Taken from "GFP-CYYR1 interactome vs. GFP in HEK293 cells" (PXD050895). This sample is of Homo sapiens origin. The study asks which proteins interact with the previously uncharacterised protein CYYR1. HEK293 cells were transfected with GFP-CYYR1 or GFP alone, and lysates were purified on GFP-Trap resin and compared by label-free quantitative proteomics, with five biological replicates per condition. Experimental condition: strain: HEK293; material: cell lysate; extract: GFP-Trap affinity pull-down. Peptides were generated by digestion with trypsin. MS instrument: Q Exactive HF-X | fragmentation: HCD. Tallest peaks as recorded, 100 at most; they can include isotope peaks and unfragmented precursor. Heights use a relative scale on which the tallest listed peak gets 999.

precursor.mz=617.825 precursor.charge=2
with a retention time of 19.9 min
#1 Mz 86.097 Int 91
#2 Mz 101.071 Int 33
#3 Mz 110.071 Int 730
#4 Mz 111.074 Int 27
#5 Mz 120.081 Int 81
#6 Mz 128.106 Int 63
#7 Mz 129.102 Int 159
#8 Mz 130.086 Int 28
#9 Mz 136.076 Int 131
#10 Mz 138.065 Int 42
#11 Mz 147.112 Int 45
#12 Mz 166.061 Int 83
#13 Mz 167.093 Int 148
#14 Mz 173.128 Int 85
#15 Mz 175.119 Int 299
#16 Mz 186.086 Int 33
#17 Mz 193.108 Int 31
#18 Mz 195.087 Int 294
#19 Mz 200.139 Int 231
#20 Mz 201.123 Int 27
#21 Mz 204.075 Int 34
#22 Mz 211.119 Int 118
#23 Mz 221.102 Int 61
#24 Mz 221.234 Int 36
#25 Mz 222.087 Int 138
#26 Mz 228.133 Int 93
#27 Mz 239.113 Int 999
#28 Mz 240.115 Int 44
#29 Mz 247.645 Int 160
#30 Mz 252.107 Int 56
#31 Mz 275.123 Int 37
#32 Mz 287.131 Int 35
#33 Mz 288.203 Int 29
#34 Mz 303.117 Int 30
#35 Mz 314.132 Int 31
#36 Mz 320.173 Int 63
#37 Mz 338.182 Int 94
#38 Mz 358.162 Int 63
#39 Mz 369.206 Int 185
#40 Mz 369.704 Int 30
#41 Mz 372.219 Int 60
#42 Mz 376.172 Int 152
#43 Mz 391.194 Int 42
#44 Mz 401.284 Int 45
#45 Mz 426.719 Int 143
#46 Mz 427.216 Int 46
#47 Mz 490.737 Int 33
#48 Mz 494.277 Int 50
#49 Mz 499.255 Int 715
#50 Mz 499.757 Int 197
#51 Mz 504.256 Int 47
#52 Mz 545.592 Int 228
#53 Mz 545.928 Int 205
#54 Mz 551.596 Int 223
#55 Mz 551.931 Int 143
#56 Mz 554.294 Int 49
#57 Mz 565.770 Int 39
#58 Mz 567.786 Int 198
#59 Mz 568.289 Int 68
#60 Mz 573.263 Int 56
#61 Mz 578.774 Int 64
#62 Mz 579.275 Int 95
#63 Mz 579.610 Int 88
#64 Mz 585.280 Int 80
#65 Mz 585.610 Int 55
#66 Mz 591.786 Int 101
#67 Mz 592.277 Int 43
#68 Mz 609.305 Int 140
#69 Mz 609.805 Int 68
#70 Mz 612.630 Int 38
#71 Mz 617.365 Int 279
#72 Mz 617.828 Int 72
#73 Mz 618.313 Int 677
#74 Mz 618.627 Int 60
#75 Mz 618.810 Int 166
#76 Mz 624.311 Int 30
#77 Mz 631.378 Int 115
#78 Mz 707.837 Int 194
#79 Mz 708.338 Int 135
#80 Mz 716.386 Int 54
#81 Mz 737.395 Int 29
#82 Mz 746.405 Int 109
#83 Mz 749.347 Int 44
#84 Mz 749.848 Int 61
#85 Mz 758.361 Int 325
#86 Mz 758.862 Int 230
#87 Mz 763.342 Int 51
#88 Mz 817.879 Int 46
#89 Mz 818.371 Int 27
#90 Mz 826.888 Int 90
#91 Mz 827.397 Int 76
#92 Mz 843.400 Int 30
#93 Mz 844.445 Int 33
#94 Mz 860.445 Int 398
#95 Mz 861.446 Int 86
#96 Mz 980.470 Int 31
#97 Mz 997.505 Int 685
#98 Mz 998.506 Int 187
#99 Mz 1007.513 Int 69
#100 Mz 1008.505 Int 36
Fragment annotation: 147.112 (y1 +K); 372.219 (y3 +PQ); 716.386 (y6 +SEK); 844.445 (y7 +Q); 1007.513 (y8 +Y); 504.256 (y8++); 228.133 (b2 +NL); 391.194 (b3 +Y); 129.102 (y1-H2O); 130.086 (y1-NH3); 200.139 (a2); 609.305 (parent-NH3++); 86.097 (imm L/I); 101.071 (imm Q); 136.076 (imm Y); 609.805 (parent-NH3++ iso1)
Possible sequences:
* NLYQSEKPQK [high]
Monoisotopic mass: 1233.6354 Da
Matched intensity: 10%
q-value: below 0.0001
Species: Homo sapiens
Observed mass: 1233.635 Da
Likely also present: THHNDTELIR, 2+, precursor 618.31. Ions: 175.119 (y1); 239.113 (b2); 288.203 (y2); 376.172 (b3); 401.284 (y3); 860.445 (y7); 997.505 (y8)